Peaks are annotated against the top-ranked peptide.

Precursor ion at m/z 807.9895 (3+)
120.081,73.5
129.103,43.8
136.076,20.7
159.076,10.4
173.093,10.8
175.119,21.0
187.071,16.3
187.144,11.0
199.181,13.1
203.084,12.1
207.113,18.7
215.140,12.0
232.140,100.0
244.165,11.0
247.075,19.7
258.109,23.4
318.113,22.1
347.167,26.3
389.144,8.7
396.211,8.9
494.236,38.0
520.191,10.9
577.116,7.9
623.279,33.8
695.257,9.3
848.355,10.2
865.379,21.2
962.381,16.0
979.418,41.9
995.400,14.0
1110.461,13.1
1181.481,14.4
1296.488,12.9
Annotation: 175.119 (y1 +R), 232.140 (y2 +G), 347.167 (y3 +D), 494.236 (y4 +F), 623.279 (y5 +E), 865.379 (y7 +NQ), 979.418 (y8 +N), 1110.461 (y9 +M), 995.400 (b10), 848.355 (y7-NH3), 207.113 (a2), 159.076 (internal AD-CO), 187.071 (internal AD), 203.084 (internal AM), 247.075 (internal MD), 258.109 (internal QE), 318.113 (internal AMD), 120.081 (immonium F)
Assignment: FSSDTEADAAMDAMNNQEFDGR (fairly high, 90%)
Formula: C97H144N28O41S2 | Mass error: -0.8 ppm | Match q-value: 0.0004 | Measured neutral mass: 2420.947 Da

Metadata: The sample: material: conidial surface peptides (trypsin shaving); medium: potato dextrose agar. The protease here was trypsin. The instrument used was Q Exactive HF.